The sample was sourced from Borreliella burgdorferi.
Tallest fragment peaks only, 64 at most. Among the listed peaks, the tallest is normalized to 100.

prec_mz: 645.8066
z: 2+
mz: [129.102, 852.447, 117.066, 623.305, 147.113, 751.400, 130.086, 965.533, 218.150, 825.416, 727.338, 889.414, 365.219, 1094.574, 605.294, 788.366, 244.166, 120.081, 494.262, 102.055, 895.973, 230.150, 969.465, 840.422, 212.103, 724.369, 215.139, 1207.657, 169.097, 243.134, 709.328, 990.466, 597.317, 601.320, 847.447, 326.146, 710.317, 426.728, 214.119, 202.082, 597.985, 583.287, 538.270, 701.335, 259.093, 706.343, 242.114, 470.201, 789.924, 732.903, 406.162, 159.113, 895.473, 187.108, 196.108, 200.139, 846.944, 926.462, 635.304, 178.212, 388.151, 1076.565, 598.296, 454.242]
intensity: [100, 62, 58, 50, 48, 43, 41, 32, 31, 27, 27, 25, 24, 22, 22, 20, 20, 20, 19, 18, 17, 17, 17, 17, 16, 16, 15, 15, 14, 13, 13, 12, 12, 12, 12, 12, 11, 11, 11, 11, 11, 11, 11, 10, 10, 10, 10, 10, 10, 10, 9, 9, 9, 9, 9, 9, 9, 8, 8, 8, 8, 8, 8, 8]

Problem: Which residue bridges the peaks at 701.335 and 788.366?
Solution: Spacing 87.031 -> serine (S), residue mass 87.032.

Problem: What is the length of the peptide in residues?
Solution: The peptide has 11 residues.

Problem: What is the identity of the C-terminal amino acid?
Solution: Lysine [K].

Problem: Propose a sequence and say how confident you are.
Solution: VSNTTSYFM(ox)PK
Probability: 99%

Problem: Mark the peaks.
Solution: {"120.081": "imm F", "129.102": "y1-18", "130.086": "y1-17", "147.113": "y1", "159.113": "a2", "169.097": "b2-18", "187.108": "b2", "244.166": "y2", "538.270": "y4", "701.335": "y5", "724.369": "y6-64", "788.366": "y6", "825.416": "y7-64", "889.414": "y7", "926.462": "y8-64", "990.466": "y8"}

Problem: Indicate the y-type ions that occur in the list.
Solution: y1, y2, y4, y5, y6, y7 and y8.

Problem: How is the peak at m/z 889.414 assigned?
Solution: The peak at m/z 889.414 is y7: the last 7 residues (TSYFMPK), charge 1+.

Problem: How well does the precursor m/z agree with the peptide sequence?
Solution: The calculated value is m/z 645.8054, and the resulting error is +1.9 ppm.